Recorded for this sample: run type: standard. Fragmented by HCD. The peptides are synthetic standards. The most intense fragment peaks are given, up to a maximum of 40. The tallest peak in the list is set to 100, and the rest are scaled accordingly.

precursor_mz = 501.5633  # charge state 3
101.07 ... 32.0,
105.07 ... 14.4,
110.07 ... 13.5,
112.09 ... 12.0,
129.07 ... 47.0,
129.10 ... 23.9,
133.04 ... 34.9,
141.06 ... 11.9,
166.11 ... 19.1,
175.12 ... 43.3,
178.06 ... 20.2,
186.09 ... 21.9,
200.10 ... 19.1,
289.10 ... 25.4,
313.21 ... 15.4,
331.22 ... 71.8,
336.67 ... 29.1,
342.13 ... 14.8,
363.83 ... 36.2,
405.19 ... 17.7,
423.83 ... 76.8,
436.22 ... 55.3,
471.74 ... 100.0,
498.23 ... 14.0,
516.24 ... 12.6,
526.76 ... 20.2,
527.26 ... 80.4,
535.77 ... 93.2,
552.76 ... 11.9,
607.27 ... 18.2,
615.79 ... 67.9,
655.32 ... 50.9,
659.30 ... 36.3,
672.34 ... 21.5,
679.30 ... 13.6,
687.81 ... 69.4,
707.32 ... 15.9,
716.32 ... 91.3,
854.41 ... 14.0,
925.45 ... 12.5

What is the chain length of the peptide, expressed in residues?
A total of 14 residues.

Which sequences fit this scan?
  AGGSC[Carbamidomethyl]QAAQPEDRR 0.99

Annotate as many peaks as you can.
175.12 y1 | 331.22 y2 | 166.11 y2²⁺ | 672.34 y5 | 336.67 y5²⁺ | 436.22 y7²⁺ | 471.74 y8²⁺ | 535.77 y9²⁺ | 615.79 y10²⁺ | 659.30 y11²⁺ | 687.81 y12²⁺ | 716.32 y13²⁺ | 129.07 b2 | 186.09 b3 | 313.21 y2-H2O | 655.32 y5-NH3 | 854.41 y7-NH3 | 925.45 y8-NH3 | 526.76 y9-H2O²⁺ | 527.26 y9-NH3²⁺ | 607.27 y10-NH3²⁺ | 679.30 y12-NH3²⁺ | 707.32 y13-H2O²⁺ | 101.07 a2 | 200.10 internal QA | 289.10 internal C[Carbamidomethyl]Q | 342.13 internal PED | 498.23 internal PEDR | 112.09 imm R-NH3 | 133.04 imm C(cam)